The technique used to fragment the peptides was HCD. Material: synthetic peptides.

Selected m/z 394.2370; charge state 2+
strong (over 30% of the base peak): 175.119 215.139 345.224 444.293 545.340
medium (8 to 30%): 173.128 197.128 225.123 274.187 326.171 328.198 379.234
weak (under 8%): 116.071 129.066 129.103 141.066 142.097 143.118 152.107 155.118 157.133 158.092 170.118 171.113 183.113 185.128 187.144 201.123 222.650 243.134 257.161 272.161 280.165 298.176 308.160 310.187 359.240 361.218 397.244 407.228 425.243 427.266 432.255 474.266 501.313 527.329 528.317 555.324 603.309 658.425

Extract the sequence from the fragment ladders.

The precursor is at m/z 394.2370, its charge is 2+, and its neutral mass is 786.459 Da.

Reading from the C-terminal end, the y series starts at water plus a proton (19.018):
y1 175.119: +156.101 = R
y2 274.187: +99.068 = V
y3 345.224: +71.037 = A
y4 444.293: +99.069 = V
y5 545.340: +101.047 = T
y6 658.425: +113.085 = L/I
Going from the last y ion to the whole peptide (MH+): 129.04 = E

Answer: the peptide is ELTVAVR, with calculated mass 786.460 Da. The steps do not tell L from I, so the letters chosen there are not shown by the ladders.

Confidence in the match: 99%
Peaks accounted for: 143.118 is VA-CO internal | 158.092 is y1-NH3+ | 171.113 is VA internal | 173.128 is TV-CO internal | 175.119 is y1+ | 183.113 is TV-H2O internal | 201.123 is TV internal | 215.139 is a2+ | 222.650 is y4++ | 225.123 is b2-H2O+ | 243.134 is b2+ | 257.161 is y2-NH3+ | 272.161 is TVA internal | 274.187 is y2+ | 326.171 is b3-H2O+ | 328.198 is y3-NH3+ | 345.224 is y3+ | 425.243 is b4-H2O+ | 427.266 is y4-NH3+ | 444.293 is y4+ | 527.329 is y5-H2O+ | 528.317 is y5-NH3+ | 545.340 is y5+ | 658.425 is y6+